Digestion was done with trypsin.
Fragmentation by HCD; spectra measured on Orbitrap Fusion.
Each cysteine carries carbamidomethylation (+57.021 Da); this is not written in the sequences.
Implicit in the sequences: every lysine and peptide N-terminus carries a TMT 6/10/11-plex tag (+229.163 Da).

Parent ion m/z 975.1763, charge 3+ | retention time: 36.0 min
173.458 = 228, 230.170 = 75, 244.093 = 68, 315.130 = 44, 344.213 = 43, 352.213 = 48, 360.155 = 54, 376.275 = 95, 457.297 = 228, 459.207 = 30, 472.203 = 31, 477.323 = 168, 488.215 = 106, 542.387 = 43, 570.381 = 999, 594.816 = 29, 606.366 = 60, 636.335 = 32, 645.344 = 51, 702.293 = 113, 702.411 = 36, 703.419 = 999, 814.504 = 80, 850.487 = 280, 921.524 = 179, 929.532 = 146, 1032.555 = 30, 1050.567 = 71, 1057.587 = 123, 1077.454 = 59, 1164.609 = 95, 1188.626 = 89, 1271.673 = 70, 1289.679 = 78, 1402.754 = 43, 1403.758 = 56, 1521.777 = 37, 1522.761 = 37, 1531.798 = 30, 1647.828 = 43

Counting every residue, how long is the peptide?
The peptide is 21 residues long.

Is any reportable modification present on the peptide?
Negative.

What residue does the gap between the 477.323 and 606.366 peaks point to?
The match is glutamate (E): gap 129.043, residue mass 129.043.

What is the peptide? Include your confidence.
* NLIPFDQMTIEDLNEAFPETK 0.99

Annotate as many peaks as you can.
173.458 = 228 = none, 230.170 = 75 = whole tag, 244.093 = 68 = DQ internal, 315.130 = 44 = NEA internal, 344.213 = 43 = b1, 352.213 = 48 = y4^2+, 360.155 = 54 = PFD internal, 376.275 = 95 = y1, 457.297 = 228 = b2, 459.207 = 30 = TIED internal, 472.203 = 31 = EDLN internal, 477.323 = 168 = y2, 488.215 = 106 = PFDQ internal, 542.387 = 43 = a3, 570.381 = 999 = b3, 594.816 = 29 = none, 606.366 = 60 = y3, 636.335 = 32 = none, 645.344 = 51 = none, 702.293 = 113 = none, 702.411 = 36 = none, 703.419 = 999 = y4, 814.504 = 80 = b5, 850.487 = 280 = y5, 921.524 = 179 = y6, 929.532 = 146 = b6, 1032.555 = 30 = y7-H2O, 1050.567 = 71 = y7, 1057.587 = 123 = b7, 1077.454 = 59 = none, 1164.609 = 95 = y8, 1188.626 = 89 = b8, 1271.673 = 70 = b9-H2O, 1289.679 = 78 = b9, 1402.754 = 43 = b10, 1403.758 = 56 = b10 iso1, 1521.777 = 37 = none, 1522.761 = 37 = none, 1531.798 = 30 = b11, 1647.828 = 43 = none

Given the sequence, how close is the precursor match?
From the calculated m/z, 975.1770, an error of -0.7 ppm follows.

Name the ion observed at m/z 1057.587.
m/z 1057.587 is assigned as b7, that is, the first 7 residues (NLIPFDQ), charge 1+.

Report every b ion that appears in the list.
b1, b2, b3, b5, b6, b7, b8, b9, b10 and b11.

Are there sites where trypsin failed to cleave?
There are none.